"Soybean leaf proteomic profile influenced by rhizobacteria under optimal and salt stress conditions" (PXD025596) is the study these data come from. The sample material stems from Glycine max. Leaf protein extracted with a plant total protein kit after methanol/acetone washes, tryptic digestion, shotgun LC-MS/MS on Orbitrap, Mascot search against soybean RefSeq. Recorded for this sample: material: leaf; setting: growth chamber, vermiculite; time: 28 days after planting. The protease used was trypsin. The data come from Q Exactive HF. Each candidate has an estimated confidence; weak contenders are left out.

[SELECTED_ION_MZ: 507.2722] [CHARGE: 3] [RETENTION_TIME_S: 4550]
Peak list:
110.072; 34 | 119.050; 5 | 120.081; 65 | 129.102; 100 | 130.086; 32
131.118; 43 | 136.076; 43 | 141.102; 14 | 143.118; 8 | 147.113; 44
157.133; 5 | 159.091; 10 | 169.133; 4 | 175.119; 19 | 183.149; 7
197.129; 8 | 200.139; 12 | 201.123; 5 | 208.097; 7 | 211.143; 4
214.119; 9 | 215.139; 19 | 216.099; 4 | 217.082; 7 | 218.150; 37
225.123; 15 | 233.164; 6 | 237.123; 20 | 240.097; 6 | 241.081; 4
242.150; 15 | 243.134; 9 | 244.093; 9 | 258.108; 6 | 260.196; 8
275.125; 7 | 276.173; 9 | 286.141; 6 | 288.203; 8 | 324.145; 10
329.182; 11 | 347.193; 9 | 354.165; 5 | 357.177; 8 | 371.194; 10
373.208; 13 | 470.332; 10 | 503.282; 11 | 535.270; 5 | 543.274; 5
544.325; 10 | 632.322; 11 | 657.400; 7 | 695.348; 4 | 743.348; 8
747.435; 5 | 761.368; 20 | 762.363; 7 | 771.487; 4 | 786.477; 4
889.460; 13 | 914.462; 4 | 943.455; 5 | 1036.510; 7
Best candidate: LQELFKEEGVEAK
Assignment confidence: high, 99%
Error: +1.2 ppm
Bond coverage: 9 of 12
Observed mass: 1518.795 Da
Annotated peaks: 147.11 -> y1 +K, 218.15 -> y2 +A, 347.19 -> y3 +E, 503.28 -> y5 +GV, 632.32 -> y6 +E, 761.37 -> y7 +E, 889.46 -> y8 +K, 242.15 -> b2 +LQ, 371.19 -> b3 +E, 129.10 -> y1-H2O, 130.09 -> y1-NH3, 200.14 -> y2-H2O, 201.12 -> y2-NH3, 329.18 -> y3-H2O, 695.35 -> y12-NH3^2, 225.12 -> b2-NH3, 354.17 -> b3-NH3, 286.14 -> int EGV, 357.18 -> int GVEA, 120.08 -> immonium F